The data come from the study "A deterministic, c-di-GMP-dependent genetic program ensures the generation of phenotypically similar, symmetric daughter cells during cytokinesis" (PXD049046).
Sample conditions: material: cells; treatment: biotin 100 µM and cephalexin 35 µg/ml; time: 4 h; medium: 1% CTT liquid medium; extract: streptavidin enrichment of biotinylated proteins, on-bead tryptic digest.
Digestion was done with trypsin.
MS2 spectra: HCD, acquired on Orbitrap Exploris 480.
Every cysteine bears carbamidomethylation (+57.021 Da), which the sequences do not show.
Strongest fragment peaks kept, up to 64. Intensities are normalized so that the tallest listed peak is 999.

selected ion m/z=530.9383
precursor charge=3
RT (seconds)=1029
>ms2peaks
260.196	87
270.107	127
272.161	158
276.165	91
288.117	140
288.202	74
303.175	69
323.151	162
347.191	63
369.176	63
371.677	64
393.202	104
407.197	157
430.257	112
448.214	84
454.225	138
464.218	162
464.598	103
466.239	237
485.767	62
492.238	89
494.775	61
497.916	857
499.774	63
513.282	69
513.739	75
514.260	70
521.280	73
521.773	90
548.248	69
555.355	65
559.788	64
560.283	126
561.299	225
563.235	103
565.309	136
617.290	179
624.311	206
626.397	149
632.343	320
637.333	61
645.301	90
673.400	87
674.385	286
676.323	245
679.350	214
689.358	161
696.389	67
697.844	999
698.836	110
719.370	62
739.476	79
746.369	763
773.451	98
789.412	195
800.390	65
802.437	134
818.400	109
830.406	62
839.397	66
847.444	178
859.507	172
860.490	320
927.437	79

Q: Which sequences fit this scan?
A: VPFERDPANVYQR
Confidence in the match: 99%

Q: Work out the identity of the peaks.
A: 697.844 -> y11^2, 497.916 -> y12^3, 746.369 -> y12^2, 466.239 -> y3, 679.350 -> y5, 624.311 -> y10^2, 847.444 -> y7, 565.309 -> y4, 645.301 -> internal PFERD, 448.214 -> b8-NH3^2, 303.175 -> y2, 548.248 -> internal FERD, 559.788 -> y9^2, 830.406 -> y7-NH3
Apparently also in the isolation window: AESVHLYLK/2 at m/z 530.29, with 260.196 -> y2, 288.117 -> b3, 637.333 -> b6, 673.400 -> y5, 800.390 -> b7, 859.507 -> y7